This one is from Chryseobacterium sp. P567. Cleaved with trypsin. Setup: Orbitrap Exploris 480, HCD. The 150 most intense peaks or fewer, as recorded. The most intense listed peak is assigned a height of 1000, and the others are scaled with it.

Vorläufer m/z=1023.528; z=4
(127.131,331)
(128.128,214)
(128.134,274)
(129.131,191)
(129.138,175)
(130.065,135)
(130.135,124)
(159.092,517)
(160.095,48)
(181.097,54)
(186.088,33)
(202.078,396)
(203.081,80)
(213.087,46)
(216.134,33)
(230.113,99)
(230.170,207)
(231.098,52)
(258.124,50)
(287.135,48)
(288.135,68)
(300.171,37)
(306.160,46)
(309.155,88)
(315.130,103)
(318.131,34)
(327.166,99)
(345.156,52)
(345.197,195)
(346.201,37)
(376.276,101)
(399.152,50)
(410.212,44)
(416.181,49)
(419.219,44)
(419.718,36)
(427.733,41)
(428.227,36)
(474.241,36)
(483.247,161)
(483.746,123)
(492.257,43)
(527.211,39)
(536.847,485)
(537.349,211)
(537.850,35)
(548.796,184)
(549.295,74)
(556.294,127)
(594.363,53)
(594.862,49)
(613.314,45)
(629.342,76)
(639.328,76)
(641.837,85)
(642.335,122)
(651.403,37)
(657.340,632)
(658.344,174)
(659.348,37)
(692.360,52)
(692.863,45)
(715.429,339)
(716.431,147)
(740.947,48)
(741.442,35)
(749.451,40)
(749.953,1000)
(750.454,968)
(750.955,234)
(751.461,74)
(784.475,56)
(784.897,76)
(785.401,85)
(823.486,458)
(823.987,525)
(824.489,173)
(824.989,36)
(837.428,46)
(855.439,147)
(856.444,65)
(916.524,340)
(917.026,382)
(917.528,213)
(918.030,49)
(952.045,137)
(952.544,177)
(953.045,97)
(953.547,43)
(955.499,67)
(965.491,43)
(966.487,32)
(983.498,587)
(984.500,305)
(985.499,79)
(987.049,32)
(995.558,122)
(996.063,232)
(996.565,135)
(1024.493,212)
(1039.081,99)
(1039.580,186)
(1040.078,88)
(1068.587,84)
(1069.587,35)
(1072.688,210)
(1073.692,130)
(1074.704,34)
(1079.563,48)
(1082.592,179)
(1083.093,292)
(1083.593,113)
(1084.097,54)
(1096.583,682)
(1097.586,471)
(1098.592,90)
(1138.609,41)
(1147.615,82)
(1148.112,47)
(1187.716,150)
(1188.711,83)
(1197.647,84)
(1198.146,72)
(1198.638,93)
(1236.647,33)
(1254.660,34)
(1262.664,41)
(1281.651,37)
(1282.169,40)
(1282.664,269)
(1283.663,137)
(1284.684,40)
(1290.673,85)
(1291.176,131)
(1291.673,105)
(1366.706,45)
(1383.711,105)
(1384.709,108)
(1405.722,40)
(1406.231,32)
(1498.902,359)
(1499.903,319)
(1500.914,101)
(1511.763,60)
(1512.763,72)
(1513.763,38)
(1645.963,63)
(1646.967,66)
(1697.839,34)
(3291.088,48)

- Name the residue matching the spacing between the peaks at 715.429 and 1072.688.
  Observed difference: 357.259. Matching residue: lysine (K) with a TMT 6/10/11-plex tag. Residue mass: 357.258.

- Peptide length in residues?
  Number of residues: 30.

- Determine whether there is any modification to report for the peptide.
  Yes, as follows: a TMT 6/10/11-plex tag on the N-terminus, a TMT 6/10/11-plex tag on K26 and a TMT 6/10/11-plex tag on K30.

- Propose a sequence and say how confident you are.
  [TMT6plex]-DPNTPTQIWTQGETESSSAWFPTIDK[TMT6plex]PNQK[TMT6plex] (confident)

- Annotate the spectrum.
  376.276 is y1; 715.429 is y4; 1072.688 is y5; 536.847 is y5++; 1187.716 is y6; 594.363 is y6++; 1498.902 is y9; 749.953 is y9++; 1645.963 is y10; 823.486 is y10++; 916.524 is y11++; 952.045 is y12++; 995.558 is y13++; 1039.081 is y14++; 1082.592 is y15++; 1197.647 is y17++; 1290.673 is y19++; 1079.563 is y24+++; 345.197 is b1; 556.294 is b3; 657.340 is b4; 855.439 is b6; 983.498 is b7; 1096.583 is b8; 1282.664 is b9; 1383.711 is b10; 1511.763 is b11; 1697.839 is b13; 740.947 is y9-H2O++; 987.049 is y13-NH3++; 1138.609 is y16-NH3++; 1282.169 is y19-NH3++; 639.328 is b4-H2O; 837.428 is b6-H2O; 965.491 is b7-H2O; 629.342 is a4; 955.499 is a7; 1068.587 is a8; 1254.660 is a9; 186.088 is internal QG; 213.087 is internal ET-H2O; 230.113 is internal TQ; 231.098 is internal ET; 258.124 is internal AW; 287.135 is internal TQG; 288.135 is internal WT; 300.171 is internal IW; 309.155 is internal PTQ-H2O; 315.130 is internal QGE; 318.131 is internal TES; 327.166 is internal PTQ; 345.156 is internal SAW; 416.181 is internal TQGE; 428.227 is internal QIW; 784.475 is internal PTIDK[TMT6plex]; 159.092 is immonium W; 230.170 is intact tag; 127.131 is reporter ion; 128.128 is reporter ion; 128.134 is reporter ion; 129.131 is reporter ion; 129.138 is reporter ion; 130.135 is reporter ion; 160.095 is immonium W isotope; 346.201 is b1 isotope; 537.349 is y5++ isotope; 537.850 is y5++ 2nd isotope; 594.862 is y6++ isotope; 658.344 is b4 isotope; 659.348 is b4 2nd isotope; 716.431 is y4 isotope; 750.454 is y9++ isotope; 750.955 is y9++ 2nd isotope; 751.461 is y9++ 3rd isotope; 823.987 is y10++ isotope; 824.489 is y10++ 2nd isotope; 824.989 is y10++ 3rd isotope; 856.444 is b6 isotope; 917.026 is y11++ isotope; 917.528 is y11++ 2nd isotope; 918.030 is y11++ 3rd isotope; 952.544 is y12++ isotope; 953.045 is y12++ 2nd isotope; 953.547 is y12++ 3rd isotope; 966.487 is b7-H2O isotope; 984.500 is b7 isotope; 985.499 is b7 2nd isotope; 996.063 is y13++ isotope; 996.565 is y13++ 2nd isotope; 1039.580 is y14++ isotope; 1040.078 is y14++ 2nd isotope; 1069.587 is a8 isotope; 1073.692 is y5 isotope; 1074.704 is y5 2nd isotope; 1083.093 is y15++ isotope; 1083.593 is y15++ 2nd isotope; 1084.097 is y15++ 3rd isotope; 1097.586 is b8 isotope; 1098.592 is b8 2nd isotope; 1188.711 is y6 isotope; 1198.146 is y17++ isotope; 1198.638 is y17++ 2nd isotope; 1283.663 is b9 isotope; 1291.176 is y19++ isotope; 1291.673 is y19++ 2nd isotope; 1384.709 is b10 isotope; 1499.903 is y9 isotope; 1500.914 is y9 2nd isotope; 1512.763 is b11 isotope; 1513.763 is b11 2nd isotope; 1646.967 is y10 isotope

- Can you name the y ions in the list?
  y1, y4, y5, y6, y9, y10, y11, y12, y13, y14, y15, y17, y19 and y24.